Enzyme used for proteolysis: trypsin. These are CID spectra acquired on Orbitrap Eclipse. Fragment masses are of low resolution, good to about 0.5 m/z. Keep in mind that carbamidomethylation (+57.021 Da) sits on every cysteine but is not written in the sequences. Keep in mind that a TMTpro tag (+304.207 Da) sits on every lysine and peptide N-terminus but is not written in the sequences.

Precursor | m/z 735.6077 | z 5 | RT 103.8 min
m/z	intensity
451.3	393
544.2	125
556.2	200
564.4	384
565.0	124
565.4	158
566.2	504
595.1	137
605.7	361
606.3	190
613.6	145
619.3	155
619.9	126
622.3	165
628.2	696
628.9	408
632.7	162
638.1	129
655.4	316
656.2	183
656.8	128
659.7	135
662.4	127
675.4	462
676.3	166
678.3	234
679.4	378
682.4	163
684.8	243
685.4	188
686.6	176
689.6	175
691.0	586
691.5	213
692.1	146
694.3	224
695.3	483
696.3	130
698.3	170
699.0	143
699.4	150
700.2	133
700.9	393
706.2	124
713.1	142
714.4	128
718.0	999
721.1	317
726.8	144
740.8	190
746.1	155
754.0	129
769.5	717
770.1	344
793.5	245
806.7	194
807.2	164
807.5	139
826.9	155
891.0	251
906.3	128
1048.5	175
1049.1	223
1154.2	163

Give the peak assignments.
y1 at 451.3, y2 at 566.2, y3 at 695.3, y4 2+ at 564.4, y12 3+ at 675.4, b7 2+ at 556.2, b8 2+ at 605.7, b9 2+ at 655.4, b10 2+ at 691.0, y3-NH3 at 678.3, a3 at 628.2, b14 2+ or y10 2+ at 891.0, y3 isotope at 696.3

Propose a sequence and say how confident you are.
HDVDPNEVVAVGDEIEALVLQKEDK, confident

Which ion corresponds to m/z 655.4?
That's b9 2+ at m/z 655.4, in other words the first 9 residues (HDVDPNEVV), charge 2+.

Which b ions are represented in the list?
b7, b8, b9 and b10.

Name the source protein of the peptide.
Small ribosomal subunit protein bS1 (KY5_1952c, A0A291Q595), residues 75 to 99; number of other genes with the same peptide: 1.

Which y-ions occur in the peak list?
y1, y2, y3, y4 and y12.